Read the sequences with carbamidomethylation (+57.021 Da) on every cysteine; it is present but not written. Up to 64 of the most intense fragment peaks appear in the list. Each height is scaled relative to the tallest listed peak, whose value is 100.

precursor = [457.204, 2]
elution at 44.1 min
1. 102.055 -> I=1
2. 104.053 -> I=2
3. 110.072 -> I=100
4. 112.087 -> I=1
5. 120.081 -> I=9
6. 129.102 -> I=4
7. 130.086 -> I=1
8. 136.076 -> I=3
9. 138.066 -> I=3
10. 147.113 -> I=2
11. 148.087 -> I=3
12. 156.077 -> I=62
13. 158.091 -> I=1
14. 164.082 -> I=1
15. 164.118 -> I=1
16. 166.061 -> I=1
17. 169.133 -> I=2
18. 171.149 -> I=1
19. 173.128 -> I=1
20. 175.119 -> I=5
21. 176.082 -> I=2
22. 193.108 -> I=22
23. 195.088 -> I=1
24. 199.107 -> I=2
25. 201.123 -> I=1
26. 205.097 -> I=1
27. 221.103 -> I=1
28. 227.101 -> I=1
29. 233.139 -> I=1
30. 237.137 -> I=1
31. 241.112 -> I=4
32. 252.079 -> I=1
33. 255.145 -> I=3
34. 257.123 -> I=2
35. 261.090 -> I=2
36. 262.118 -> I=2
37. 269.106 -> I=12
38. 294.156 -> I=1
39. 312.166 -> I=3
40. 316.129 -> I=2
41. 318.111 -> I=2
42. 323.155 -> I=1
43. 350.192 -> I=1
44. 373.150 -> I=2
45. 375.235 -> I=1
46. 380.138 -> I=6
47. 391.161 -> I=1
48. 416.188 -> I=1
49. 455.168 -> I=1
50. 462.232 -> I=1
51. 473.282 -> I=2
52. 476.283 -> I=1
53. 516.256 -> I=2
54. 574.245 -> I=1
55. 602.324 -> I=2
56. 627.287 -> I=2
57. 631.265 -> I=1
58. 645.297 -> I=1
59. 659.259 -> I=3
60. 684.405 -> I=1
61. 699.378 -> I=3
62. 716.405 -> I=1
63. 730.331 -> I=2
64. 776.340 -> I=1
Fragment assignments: y1 156.077, y2 255.145, y3 312.166, y5 516.256, y6 645.297, y6++ 323.155, y7 776.340, b2 269.106, b4 455.168, b6 659.259, y1-H2O 138.066, y3-H2O 294.156, y6-H2O 627.287, b3-H2O 380.138, a2 241.112, a6 631.265, int. GF 205.097, int. ME 261.090, int. GFG 262.118, int. MEG 318.111, int. EGFG 391.161, E immonium 102.055, M immonium 104.053, H immonium 110.072, F immonium 120.081
Match: HMEGFGVH - 99%
Elemental formula: C40H56N12O11S; Theoretical neutral mass: 912.3912 Da; Intensity explained: 73%; Backbone bonds with an ion: 7 of 7; Measured neutral mass: 912.393 Da; Cleavage: one end was not made by the enzyme

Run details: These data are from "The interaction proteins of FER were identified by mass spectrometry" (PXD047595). Sampled organism(s): Arabidopsis thaliana. Enzyme used for proteolysis: trypsin. MS instrument: Q Exactive Plus | fragmentation: HCD.